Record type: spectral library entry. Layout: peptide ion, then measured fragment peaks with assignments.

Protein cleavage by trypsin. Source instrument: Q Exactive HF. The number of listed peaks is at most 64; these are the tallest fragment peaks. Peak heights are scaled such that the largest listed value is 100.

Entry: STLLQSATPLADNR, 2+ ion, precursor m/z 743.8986
101.071 [9] imm Q
110.071 [7]
120.080 [8]
129.102 [14]
136.075 [7]
147.112 [7]
161.092 [5] a2
167.019 [10]
167.080 [9]
171.076 [12] b2-H2O
175.118 [29] y1
189.087 [13] b2
192.068 [38]
197.127 [5] internal TL-H2O
199.180 [13] internal LL-CO
201.122 [5]
209.983 [5]
210.005 [8]
210.023 [14]
211.008 [17]
215.138 [5] internal TL
216.097 [7] internal QS
224.040 [63]
225.123 [5]
227.174 [13] internal LL
242.149 [16] internal LQ
243.149 [8]
256.012 [36]
271.176 [6]
279.080 [10]
284.159 [100] b3-H2O
289.161 [52] y2
291.081 [5]
299.061 [5]
302.170 [33] b3
328.223 [7] internal TLL
329.134 [7]
355.234 [5] internal LLQ
357.175 [7] internal SATP
387.259 [7] a4
404.187 [7] y3
415.253 [14] b4
439.183 [6]
457.192 [7]
475.224 [7] y4
489.239 [7]
527.766 [7] y10-H2O(2+)
668.335 [8] y6-NH3
685.361 [71] y6
700.367 [6]
701.320 [6]
726.368 [6]
786.409 [39] y7
857.443 [33] y8
916.408 [5]
926.459 [8] y9-H2O
944.477 [91] y9
1004.573 [6]
1005.575 [7]
1006.546 [13]
1054.525 [9] y10-H2O
1055.511 [24] y10-NH3
1072.536 [47] y10
1185.617 [16] y11
How sure: 0.99

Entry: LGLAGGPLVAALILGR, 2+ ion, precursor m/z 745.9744
109.807 [10]
127.085 [10]
129.102 [12]
133.271 [9]
136.076 [12]
171.112 [24] b2
175.118 [26] y1
192.069 [20]
210.024 [13]
224.041 [51]
239.139 [19]
246.182 [11]
250.434 [11]
284.196 [29] b3
299.172 [12] internal GLAG
345.224 [16] y3
358.212 [15]
361.024 [11]
386.206 [37]
387.211 [54]
500.293 [26]
571.391 [15] y5
604.380 [14] y13(2+)
642.424 [28] y6
713.465 [83] y7
812.528 [26] y8
1022.668 [69] y10
1079.675 [42]
1136.711 [100] y12
1207.749 [52] y13
How sure: 0.99